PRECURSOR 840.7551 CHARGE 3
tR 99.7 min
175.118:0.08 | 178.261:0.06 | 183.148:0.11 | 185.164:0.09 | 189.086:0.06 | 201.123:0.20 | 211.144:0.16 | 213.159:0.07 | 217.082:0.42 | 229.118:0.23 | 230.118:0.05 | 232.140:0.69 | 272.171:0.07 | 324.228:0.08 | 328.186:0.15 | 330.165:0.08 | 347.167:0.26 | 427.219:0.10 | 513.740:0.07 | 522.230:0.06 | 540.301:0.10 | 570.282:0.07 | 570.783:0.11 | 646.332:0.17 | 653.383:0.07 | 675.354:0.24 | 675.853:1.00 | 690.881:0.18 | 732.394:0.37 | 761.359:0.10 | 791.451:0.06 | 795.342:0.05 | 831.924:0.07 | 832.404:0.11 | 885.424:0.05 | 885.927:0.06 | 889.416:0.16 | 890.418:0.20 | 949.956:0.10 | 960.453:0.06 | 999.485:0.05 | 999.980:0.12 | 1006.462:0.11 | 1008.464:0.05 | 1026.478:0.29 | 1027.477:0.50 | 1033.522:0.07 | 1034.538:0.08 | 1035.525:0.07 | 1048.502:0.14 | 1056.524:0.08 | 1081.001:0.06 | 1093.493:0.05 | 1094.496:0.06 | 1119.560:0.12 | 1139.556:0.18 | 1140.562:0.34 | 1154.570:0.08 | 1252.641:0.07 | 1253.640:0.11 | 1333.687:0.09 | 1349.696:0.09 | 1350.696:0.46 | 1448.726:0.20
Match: VLFLEDDDLAHIYDGELHIHR (prob. 90%)
Mods: none
Chemical formula: C114H170N30O35
Calculated mass: 2519.2445 Da
Mass error: -0.4 ppm
Bond coverage: 6 of 20
Observed mass: 2519.243 Da
Marked peaks:
m/z 175.118: y1
m/z 185.164: a2
m/z 213.159: b2
m/z 570.282: y9++
m/z 832.404: b7
m/z 1048.502: b18++
m/z 1139.556: y9
m/z 1252.641: y10

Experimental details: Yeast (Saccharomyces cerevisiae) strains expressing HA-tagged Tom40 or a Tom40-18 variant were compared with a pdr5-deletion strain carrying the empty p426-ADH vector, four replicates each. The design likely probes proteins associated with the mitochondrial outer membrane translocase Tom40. Experimental condition: organism: Saccharomyces cerevisiae. The protein sample was treated with trypsin for digestion. Spectra were acquired by HCD fragmentation.